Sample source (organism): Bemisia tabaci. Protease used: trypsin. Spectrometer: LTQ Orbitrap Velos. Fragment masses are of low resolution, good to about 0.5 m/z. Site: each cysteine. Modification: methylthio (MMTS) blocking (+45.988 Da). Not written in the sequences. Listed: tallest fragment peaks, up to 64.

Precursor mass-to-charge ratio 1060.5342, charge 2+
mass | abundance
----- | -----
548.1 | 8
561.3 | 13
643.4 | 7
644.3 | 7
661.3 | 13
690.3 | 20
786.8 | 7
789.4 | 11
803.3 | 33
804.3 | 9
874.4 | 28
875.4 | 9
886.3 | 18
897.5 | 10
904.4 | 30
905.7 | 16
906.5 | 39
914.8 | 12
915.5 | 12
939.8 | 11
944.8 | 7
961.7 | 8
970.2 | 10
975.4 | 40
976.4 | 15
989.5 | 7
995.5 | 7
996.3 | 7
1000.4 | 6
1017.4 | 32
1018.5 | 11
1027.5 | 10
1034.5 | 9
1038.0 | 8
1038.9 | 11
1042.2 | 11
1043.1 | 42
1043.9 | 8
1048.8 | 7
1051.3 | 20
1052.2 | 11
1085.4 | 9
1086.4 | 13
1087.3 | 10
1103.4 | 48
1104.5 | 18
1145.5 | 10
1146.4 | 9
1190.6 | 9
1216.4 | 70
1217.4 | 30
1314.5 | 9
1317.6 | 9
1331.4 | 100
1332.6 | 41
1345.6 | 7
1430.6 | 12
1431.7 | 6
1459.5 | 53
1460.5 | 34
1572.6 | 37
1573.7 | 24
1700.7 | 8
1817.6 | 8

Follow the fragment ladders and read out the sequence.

Converting the precursor at m/z 1060.5342 (2+) to neutral mass gives 2119.054 Da.

Take water plus a proton (19.018) as the start and read the y series from the C-terminus:
y ion 561.3: +542.3 = a gap (residues unknown)
y ion 690.3: +129.0 = E
y ion 803.3: +113.0 = L/I
y ion 874.4: +71.1 = A
y ion 975.4: +101.0 = T
y ion 1103.4: +128.0 = K/Q
y ion 1216.4: +113.0 = L/I
y ion 1331.4: +115.0 = D
y ion 1459.5: +128.1 = K/Q
y ion 1572.6: +113.1 = L/I
y ion 1700.7: +128.1 = K/Q
Step from the final y ion to the whole peptide (MH+): 419.4 = a gap (residues unknown)

b series (read from the N-terminus; start 1.007, a proton):
b ion 548.1: +547.1 = a gap (residues unknown)
b ion 661.3: +113.2 = L/I
b ion 789.4: +128.1 = K/Q
b ion 904.4: +115.0 = D
b ion 1017.4: +113.0 = L/I
b ion 1145.5: +128.1 = K/Q
b ion 1317.6: +172.1 = a gap, perhaps A + T, or D + G
b ion 1430.6: +113.0 = L/I
b ion 1817.6: +387.0 = a gap (residues unknown)
Beyond the last b ion, up to the whole peptide (MH+, less water): 284.5 = a gap, perhaps F + H, or H + M(+15.99), or K/Q + R

Joining the ladders at b 1817.6 and y 561.3: 257.8 = maybe E + E

So far the sequence reads (419.4 Da)(K/Q)L(K/Q)DL(K/Q)TALE(257.8 Da)(284.5 Da), with masses in place of the unread parts. L stands for leucine or isoleucine, which have the same mass.

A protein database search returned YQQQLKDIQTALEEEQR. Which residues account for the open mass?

YQQ weighs 419.180, for the gap of 419.4.
EE weighs 258.085, for the gap of 257.8.
QR weighs 284.160, for the gap of 284.5.
The peptide's calculated mass is 2119.055 Da.

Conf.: 99%
Assigned peaks:
548.1	b4
561.3	y4
643.4	b5-H2O
644.3	b5-NH3
661.3	b5
690.3	y5
786.8	y13^2+
789.4	b6
803.3	y6
804.3	y6 iso1
874.4	y7
875.4	y7 iso1
886.3	b7-H2O
904.4	b7
914.8	y15^2+
975.4	y8
976.4	y8 iso1
989.5	a8
1000.4	b8-NH3
1017.4	b8
1018.5	b8 iso1
1051.3	parent-H2O^2+
1085.4	y9-H2O
1086.4	y9-NH3
1087.3	y9-NH3 iso1
1103.4	y9
1104.5	y9 iso1
1145.5	b9
1216.4	y10
1217.4	y10 iso1
1314.5	y11-NH3
1317.6	b11
1331.4	y11
1332.6	y11 iso1
1430.6	b12
1431.7	b12 iso1
1459.5	y12
1460.5	y12 iso1
1572.6	y13
1573.7	y13 iso1
1700.7	y14
1817.6	b15